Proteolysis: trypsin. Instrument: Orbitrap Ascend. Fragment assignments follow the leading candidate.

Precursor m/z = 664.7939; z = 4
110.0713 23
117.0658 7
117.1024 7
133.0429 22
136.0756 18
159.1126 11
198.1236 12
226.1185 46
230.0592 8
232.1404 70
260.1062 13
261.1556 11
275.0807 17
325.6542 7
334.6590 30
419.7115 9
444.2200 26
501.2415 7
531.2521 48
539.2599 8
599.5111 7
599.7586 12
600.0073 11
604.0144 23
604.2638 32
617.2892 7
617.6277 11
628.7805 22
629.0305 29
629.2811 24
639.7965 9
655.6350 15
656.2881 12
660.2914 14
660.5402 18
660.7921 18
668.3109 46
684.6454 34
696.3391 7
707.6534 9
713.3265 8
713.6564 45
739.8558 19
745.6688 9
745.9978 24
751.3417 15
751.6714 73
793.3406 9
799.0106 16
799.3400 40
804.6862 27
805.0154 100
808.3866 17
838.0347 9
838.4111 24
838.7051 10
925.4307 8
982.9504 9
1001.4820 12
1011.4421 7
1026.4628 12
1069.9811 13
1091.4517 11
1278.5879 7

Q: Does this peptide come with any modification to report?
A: Yes, the peptide is modified: carbamidomethylation on C4 and deamidation on N8.

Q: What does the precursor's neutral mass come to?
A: Subtract 1.00728 from the m/z and multiply the result by 4: 2655.146 Da.

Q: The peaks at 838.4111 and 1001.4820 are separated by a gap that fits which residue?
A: The gap equals 163.0709 and corresponds to tyrosine (Y), which has a residue mass of 163.0633.

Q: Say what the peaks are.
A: 232.14 y2 +GR; 444.22 y4 +PD; 531.25 y5 +S; 668.31 y6 +H; 334.66 y6^2+; 838.41 y8 +GI; 419.71 y8^2+; 1001.48 y9 +Y; 501.24 y9^2+; 1278.59 y11 +NY; 639.80 y11^2+; 696.34 y12^2+ +L; 739.86 y13^2+ +S; 808.39 y14^2+ +H; 539.26 y14^3+; 925.43 y16^2+ +SF; 617.29 y16^3+; 982.95 y17^2+ +N[Deamidated]; 655.64 y17^3+; 1026.46 y18^2+ +S; 684.65 y18^3+; 1069.98 y19^2+ +S; 713.66 y19^3+; 751.67 y20^3+ +N; 805.02 y21^3+ +C[Carbamidomethyl]; 604.01 y21^4+; 838.03 y22^3+ +V; 628.78 y22^4+; 325.65 y6-18^2+; 226.12 b3-18; 117.07 a2; 660.29 p-18^4+; 660.54 p-17^4+; 260.11 int(VC[Carbamidomethyl]); 275.08 int(C[Carbamidomethyl]N); 110.07 immonium H; 133.04 immonium C(cam); 136.08 immonium Y; 604.26 y21^4+ M+1; 617.63 y16^3+ M+1; 629.03 y22^4+ M+1; 629.28 y22^4+ M+2; 660.79 p-17^4+ M+1

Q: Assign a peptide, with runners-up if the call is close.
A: GSVC[Carbamidomethyl]NSSN[Deamidated]SFHSLNYYGIHSPDGR
Match confidence: confident, 98%